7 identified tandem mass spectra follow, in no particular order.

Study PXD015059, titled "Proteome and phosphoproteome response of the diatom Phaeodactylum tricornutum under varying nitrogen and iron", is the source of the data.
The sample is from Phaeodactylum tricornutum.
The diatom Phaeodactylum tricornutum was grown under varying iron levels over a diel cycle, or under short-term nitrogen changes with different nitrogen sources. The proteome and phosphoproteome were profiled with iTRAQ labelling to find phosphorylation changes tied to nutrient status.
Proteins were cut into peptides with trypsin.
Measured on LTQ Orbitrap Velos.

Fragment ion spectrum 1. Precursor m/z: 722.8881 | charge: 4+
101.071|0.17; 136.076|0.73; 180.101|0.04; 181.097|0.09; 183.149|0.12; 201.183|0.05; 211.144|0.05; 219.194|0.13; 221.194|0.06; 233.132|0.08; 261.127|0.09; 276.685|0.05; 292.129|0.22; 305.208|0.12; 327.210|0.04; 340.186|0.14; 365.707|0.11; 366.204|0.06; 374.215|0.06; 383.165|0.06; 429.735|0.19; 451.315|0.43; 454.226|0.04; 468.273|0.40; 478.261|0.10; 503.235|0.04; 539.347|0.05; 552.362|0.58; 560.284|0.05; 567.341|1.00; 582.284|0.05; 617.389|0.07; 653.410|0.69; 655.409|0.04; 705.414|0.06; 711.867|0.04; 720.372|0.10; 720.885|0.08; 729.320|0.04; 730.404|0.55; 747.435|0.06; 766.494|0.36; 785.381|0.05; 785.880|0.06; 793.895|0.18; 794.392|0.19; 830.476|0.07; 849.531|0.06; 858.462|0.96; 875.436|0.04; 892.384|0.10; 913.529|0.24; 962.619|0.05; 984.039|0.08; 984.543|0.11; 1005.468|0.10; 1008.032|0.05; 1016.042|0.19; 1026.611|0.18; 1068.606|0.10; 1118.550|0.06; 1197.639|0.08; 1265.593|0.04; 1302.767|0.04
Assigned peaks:
  451.315 y1 +K[iTRAQ8plex]
  552.362 y2 +T
  276.685 y2^2
  653.410 y3 +T
  327.210 y3^2
  766.494 y4 +I
  913.529 y5 +M[Oxidation]
  1026.611 y6 +L
  1302.767 y8 +YL
  1016.042 y14^2
  468.273 b1 +[iTRAQ8plex]-Y
  567.341 b2 +V
  730.404 b3 +Y
  858.462 b4 +Q
  1068.606 b6 +PL
  1197.639 b7 +E
  849.531 y5-CH4SO
  962.619 y6-CH4SO
  984.039 y14-CH4SO^2
  539.347 a2
  183.149 PL-CO internal
  211.144 PL internal
  233.132 LM[Oxidation]-CO internal
  261.127 LM[Oxidation] internal
  292.129 YQ internal
  340.186 PLE internal
  454.226 PLEN internal
  582.284 PLENQ internal
  729.320 PLENQM[Oxidation] internal
  101.071 immonium Q
  136.076 immonium Y
  984.543 y14-CH4SO^2 isotope
Potential peptides:
- [iTRAQ8plex]-YVYQPLENQM[Oxidation]YLLM[Oxidation]ITTK[iTRAQ8plex] (99%)
Chemical formula: C118[13C]14H210N28[15N]2O37S2
Taxon: Phaeodactylum tricornutum
Stretches of unproven order: P5-L6, N8-M10, Y11-L12

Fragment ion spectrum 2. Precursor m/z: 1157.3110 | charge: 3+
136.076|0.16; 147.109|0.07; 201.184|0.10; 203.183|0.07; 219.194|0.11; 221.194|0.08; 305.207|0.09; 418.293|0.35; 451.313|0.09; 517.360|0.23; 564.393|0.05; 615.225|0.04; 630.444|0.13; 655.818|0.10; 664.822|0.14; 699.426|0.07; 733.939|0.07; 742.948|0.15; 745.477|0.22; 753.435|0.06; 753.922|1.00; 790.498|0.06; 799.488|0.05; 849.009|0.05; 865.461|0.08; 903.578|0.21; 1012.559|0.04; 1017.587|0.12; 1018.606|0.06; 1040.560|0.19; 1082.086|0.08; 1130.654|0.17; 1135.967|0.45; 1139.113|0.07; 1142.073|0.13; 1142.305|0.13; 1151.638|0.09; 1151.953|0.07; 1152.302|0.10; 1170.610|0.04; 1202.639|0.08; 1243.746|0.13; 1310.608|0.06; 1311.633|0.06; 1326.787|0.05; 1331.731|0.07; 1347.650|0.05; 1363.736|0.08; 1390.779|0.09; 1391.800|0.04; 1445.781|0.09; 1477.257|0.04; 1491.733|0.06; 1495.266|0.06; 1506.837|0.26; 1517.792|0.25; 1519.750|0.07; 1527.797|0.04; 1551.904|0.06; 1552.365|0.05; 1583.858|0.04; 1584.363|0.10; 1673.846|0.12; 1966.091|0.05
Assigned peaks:
  451.313 y1 +K[iTRAQ8plex]
  1506.837 y11
  753.922 y11^2
  1040.560 y16^2
  1170.610 y18^2 +LM[Oxidation]
  1477.257 y24^2
  418.293 b1 +[iTRAQ8plex]-L
  517.360 b2 +V
  630.444 b3 +L
  745.477 b4 +D
  1017.587 b7 +GNT
  1130.654 b8 +I
  1243.746 b9 +L
  1390.779 b10 +M[Oxidation]
  1391.800 y10-H2O
  1517.792 y25-H2O^2
  1326.787 b10-CH4SO
  1135.967 parent-CH4SO^3
  1151.638 parent-NH3^3
Potential peptides:
- [iTRAQ8plex]-LVLDGNTILM[Oxidation]PTIFDPSELRTDVTGK[iTRAQ8plex] (90%)
Chemical formula: C140[13C]14H257N37[15N]2O48S
Taxon: Phaeodactylum tricornutum
Stretches of unproven order: G5-T7, P11-D15, P16-G25

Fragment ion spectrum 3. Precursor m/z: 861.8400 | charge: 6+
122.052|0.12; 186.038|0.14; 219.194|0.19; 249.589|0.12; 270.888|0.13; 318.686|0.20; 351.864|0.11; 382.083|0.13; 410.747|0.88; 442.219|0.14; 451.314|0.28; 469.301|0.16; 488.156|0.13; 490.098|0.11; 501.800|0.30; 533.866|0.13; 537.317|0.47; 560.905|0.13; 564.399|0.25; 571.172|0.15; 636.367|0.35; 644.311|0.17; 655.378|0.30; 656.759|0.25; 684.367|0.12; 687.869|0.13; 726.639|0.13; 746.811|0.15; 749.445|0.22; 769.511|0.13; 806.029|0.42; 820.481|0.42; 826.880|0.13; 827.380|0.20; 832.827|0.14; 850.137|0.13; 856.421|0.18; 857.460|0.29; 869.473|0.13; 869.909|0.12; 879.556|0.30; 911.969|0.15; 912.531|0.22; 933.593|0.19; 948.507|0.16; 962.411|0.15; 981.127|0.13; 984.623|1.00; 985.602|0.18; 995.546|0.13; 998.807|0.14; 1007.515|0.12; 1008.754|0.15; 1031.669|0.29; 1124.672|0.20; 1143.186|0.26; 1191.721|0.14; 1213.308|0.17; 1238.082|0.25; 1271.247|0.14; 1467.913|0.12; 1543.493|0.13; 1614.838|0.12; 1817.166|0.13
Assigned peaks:
  451.314 y1 +K[iTRAQ8plex]
  564.399 y2 +I
  1031.669 y7
  806.029 y9^2 +FK[iTRAQ8plex]
  879.556 y10^2 +F
  984.623 y12^2 +PI
  656.759 y12^3
  1143.186 y15^2 +SET
  636.367 b3 +[iTRAQ8plex]-LAM[Oxidation]
  749.445 b4 +I
  820.481 b5 +A
Potential peptides:
- [iTRAQ8plex]-LAM[Oxidation]IAISAFAFQEFVSK[iTRAQ8plex]FGVVSETPIFFK[iTRAQ8plex]PIGTVIK[iTRAQ8plex] (90%)
Chemical formula: C219[13C]28H390N52[15N]4O60S
Taxon: Phaeodactylum tricornutum
Stretches of unproven order: L1-M3, I6-V21, S22-T24, P25-I26, F28-K29, P30-V34

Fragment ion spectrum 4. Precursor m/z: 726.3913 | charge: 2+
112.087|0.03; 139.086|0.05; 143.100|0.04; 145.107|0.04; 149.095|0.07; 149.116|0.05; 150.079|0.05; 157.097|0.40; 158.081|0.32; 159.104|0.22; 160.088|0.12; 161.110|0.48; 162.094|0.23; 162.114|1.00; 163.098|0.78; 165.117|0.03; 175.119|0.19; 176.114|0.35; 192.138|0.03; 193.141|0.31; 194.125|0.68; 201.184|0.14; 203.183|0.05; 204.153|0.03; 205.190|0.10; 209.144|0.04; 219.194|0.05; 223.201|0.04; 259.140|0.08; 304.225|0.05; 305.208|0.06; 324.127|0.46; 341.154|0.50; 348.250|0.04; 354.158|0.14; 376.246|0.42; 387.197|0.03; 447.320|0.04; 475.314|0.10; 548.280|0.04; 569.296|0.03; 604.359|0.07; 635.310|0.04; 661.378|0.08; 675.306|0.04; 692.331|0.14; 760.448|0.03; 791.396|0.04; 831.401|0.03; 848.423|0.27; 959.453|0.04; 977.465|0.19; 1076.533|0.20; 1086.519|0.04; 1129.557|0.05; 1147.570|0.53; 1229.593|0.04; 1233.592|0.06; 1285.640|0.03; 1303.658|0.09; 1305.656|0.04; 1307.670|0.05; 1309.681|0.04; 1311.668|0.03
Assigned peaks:
  175.119 y1 +R
  548.280 y6
  635.310 y7 +S
  692.331 y8 +G
  791.396 y9 +V
  848.423 y10 +G
  977.465 y11 +E
  1076.533 y12 +V
  376.246 b1 +[iTRAQ8plex]-A
  475.314 b2 +V
  604.359 b3 +E
  661.378 b4 +G
  760.448 b5 +V
  259.140 y2-NH3
  387.197 y4-NH3
  675.306 y8-NH3
  831.401 y10-NH3
  959.453 y11-H2O
  348.250 a1
  447.320 a2
  112.087 immonium R-NH3
Potential peptides:
- [iTRAQ8plex]-AVEGVGSGSGATR (99%)
Chemical formula: C52[13C]7H102N19[15N]O22
Taxon: Phaeodactylum tricornutum
Stretches of unproven order: G8-T12

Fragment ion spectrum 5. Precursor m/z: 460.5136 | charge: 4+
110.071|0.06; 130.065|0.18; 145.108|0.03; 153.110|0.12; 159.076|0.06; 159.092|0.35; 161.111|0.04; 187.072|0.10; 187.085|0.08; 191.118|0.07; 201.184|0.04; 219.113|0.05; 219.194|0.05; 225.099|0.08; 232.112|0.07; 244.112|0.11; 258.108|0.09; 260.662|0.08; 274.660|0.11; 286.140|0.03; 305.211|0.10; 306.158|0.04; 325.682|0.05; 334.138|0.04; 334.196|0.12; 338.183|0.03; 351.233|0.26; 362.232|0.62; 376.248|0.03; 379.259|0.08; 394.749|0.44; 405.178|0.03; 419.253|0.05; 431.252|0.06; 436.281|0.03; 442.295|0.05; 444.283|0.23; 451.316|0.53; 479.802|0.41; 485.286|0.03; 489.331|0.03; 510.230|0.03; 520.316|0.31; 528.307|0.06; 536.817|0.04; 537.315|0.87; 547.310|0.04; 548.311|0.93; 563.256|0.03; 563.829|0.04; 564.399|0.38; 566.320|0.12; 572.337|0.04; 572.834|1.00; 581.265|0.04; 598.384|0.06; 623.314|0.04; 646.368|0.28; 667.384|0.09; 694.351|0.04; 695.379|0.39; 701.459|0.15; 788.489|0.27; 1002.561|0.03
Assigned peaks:
  451.316 y1 +K[iTRAQ8plex]
  564.399 y2 +L
  701.459 y3 +H
  351.233 y3^2
  788.489 y4 +S
  394.749 y4^2
  444.283 y5^2 +V
  479.802 y6^2 +A
  537.315 y7^2 +D
  572.834 y8^2 +A
  646.368 y9^2 +F
  431.252 y9^3
  362.232 b1 +[iTRAQ8plex]-G
  548.311 b2 +W
  695.379 b3 +F
  528.307 y7-H2O^2
  563.829 y8-H2O^2
  520.316 a2
  667.384 a3
  159.076 AD-CO internal
  187.072 AD internal
  191.118 FA-CO internal
  219.113 FA internal
  225.099 SH internal
  258.108 ADA internal
  286.140 DAV internal
  334.138 FAD internal
  338.183 SHL internal
  405.178 FADA internal
  110.071 immonium H
  159.092 immonium W
  305.211 intact tag
Potential peptides:
- [iTRAQ8plex]-GWFADAVSHLK[iTRAQ8plex] (99%)
Chemical formula: C72[13C]14H131N21[15N]2O21
Taxon: Phaeodactylum tricornutum
Stretches of unproven order: none

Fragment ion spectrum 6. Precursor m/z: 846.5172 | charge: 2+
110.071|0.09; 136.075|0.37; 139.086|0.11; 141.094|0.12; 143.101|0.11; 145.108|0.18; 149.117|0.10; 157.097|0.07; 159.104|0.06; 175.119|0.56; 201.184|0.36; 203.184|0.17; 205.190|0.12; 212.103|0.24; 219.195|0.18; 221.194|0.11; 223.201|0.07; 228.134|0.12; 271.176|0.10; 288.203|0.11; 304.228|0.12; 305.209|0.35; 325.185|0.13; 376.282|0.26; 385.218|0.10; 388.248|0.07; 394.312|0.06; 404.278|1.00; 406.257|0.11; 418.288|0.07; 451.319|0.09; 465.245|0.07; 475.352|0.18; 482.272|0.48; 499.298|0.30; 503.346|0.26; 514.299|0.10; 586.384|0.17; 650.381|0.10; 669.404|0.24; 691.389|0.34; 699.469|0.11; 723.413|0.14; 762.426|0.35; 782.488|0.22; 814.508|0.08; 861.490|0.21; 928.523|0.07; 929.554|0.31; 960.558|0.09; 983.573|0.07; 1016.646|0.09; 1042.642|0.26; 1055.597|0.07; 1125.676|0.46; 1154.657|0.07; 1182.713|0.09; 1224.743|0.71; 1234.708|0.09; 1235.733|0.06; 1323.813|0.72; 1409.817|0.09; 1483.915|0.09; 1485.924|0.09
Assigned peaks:
  175.119 y1 +R
  288.203 y2 +I
  499.298 y4 +PN
  669.404 y6 +GL
  782.488 y7 +L
  929.554 y8 +F
  1042.642 y9 +L
  404.278 b1 +[iTRAQ8plex]-V
  503.346 b2 +V
  650.381 b3 +M[Oxidation]
  271.176 y2-NH3
  385.218 y3-NH3
  482.272 y4-NH3
  1125.676 y10-CH4SO
  1224.743 y11-CH4SO
  586.384 b3-CH4SO
  699.469 b4-CH4SO
  1016.646 b7-CH4SO
  376.282 a1
  475.352 a2
  814.508 parent-CH4SO^2
  325.185 LPN internal
Potential peptides:
- [iTRAQ8plex]-VVM[Oxidation]LFLGLPNIR (99%)
Chemical formula: C72[13C]7H134N19[15N]O18S
Taxon: Phaeodactylum tricornutum
Stretches of unproven order: G7-L8, P9-N10

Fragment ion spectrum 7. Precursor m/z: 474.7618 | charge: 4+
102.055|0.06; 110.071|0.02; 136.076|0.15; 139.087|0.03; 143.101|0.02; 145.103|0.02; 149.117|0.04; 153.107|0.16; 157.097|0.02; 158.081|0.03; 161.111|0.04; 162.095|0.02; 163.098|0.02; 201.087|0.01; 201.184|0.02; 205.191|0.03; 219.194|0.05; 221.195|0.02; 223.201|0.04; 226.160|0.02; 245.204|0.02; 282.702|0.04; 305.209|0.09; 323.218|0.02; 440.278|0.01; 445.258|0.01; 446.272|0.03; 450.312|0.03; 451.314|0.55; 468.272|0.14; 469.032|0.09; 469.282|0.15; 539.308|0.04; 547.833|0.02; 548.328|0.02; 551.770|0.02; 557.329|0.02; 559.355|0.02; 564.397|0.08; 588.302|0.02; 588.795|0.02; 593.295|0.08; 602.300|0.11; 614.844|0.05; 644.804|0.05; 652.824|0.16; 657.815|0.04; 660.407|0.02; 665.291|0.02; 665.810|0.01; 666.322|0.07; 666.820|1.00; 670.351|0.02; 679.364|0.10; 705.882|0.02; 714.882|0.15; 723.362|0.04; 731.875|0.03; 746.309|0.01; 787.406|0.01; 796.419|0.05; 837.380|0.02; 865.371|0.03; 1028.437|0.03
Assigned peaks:
  451.314 y1 +K[iTRAQ8plex]
  226.160 y1^2
  564.397 y2 +I
  282.702 y2^2
  557.329 y6^2
  614.844 y7^2 +D
  679.364 y8^2 +E
  714.882 y9^2 +A
  468.272 b1 +[iTRAQ8plex]-Y
  539.308 b2 +A
  551.770 b6^2
  602.300 b7^2 +T
  666.820 b8^2 +E
  723.362 b9^2 +I
  548.328 y6-H2O^2
  670.351 y8-H2O^2
  705.882 y9-H2O^2
  593.295 b7-H2O^2
  657.815 b8-H2O^2
  440.278 a1
  201.087 AE internal
  102.055 immonium E
  136.076 immonium Y
  305.209 intact tag
Potential peptides:
- [iTRAQ8plex]-YAEDRYTEIK[iTRAQ8plex] (99%)
Chemical formula: C71[13C]14H134N20[15N]2O26
Taxon: Phaeodactylum tricornutum
Stretches of unproven order: R5-Y6